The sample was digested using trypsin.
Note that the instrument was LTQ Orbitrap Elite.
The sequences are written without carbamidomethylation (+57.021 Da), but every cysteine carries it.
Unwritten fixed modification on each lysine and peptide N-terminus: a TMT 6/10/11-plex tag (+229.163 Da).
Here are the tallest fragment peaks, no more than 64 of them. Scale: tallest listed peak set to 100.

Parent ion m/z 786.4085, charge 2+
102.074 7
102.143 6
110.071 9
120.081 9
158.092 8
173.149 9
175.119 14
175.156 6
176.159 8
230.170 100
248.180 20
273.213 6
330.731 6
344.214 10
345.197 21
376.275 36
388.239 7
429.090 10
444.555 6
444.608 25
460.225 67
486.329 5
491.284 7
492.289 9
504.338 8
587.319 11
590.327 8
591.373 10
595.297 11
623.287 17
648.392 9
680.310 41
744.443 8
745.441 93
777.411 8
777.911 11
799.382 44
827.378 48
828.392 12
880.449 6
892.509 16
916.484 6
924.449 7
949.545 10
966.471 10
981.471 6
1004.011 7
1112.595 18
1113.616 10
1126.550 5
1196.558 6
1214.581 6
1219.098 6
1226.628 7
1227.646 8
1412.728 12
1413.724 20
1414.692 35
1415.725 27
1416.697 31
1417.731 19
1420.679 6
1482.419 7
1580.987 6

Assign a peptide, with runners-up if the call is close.
DDYGFPGSQK
Probability: 99%

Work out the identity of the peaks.
  120.081 F immonium
  230.170 intact tag
  345.197 b1
  376.275 y1
  460.225 b2
  504.338 y2
  591.373 y3
  595.297 a3
  623.287 b3
  648.392 y4
  680.310 b4
  745.441 y5
  777.411 parent-H2O(2+)
  777.911 parent-NH3(2+)
  799.382 a5
  827.378 b5
  892.509 y6
  949.545 y7
  1112.595 y8
  1196.558 b9

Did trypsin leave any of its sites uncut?
Count: 0.

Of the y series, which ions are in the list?
y1, y2, y3, y4, y5, y6, y7 and y8.

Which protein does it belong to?
Serine/threonine-protein kinase WNK1 (Wnk1, Q9JIH7), residues 959 to 968 (not unique: other genes encoding it, 1).